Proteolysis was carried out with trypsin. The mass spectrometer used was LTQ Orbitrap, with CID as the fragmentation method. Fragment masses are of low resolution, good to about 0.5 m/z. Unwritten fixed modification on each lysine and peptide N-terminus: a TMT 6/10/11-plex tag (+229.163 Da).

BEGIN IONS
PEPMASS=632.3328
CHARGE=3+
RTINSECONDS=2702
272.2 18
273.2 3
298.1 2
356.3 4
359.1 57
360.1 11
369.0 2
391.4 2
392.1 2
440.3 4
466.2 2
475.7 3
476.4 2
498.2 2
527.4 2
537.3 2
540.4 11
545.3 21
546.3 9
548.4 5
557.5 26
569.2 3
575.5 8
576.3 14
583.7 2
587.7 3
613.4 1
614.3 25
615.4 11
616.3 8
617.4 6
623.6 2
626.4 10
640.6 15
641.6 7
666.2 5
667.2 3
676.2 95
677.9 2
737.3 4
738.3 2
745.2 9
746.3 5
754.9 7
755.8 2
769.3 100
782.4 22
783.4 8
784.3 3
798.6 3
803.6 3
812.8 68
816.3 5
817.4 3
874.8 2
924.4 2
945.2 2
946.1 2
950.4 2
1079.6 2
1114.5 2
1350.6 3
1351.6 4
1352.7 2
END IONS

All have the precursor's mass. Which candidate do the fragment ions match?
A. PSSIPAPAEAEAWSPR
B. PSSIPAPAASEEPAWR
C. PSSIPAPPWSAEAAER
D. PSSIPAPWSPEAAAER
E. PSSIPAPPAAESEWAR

Answer: A
Ion types: b and y; matched: 14 for A, 7 for B, 5 for C, 4 for D and 4 for E.

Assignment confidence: confident
Identified fragments:
m/z 272.2: y2
m/z 359.1: y3
m/z 545.3: y4
m/z 616.3: y5
m/z 745.2: y6
m/z 816.3: y7
m/z 557.5: y10++
m/z 614.3: b4
m/z 782.4: b6
m/z 950.4: b8
m/z 475.7: b8++
m/z 1079.6: b9
m/z 540.4: b9++
m/z 576.3: b10++
m/z 640.6: b11++
m/z 1350.6: b12
m/z 676.2: b12++
m/z 769.3: b13++
m/z 812.8: b14++
m/z 548.4: y10-H2O++
m/z 626.4: p-H2O+++
m/z 360.1: y3 iso1
m/z 546.3: y4 iso1
m/z 615.4: b4 iso1
m/z 746.3: y6 iso1
m/z 783.4: b6 iso1
m/z 817.4: y7 iso1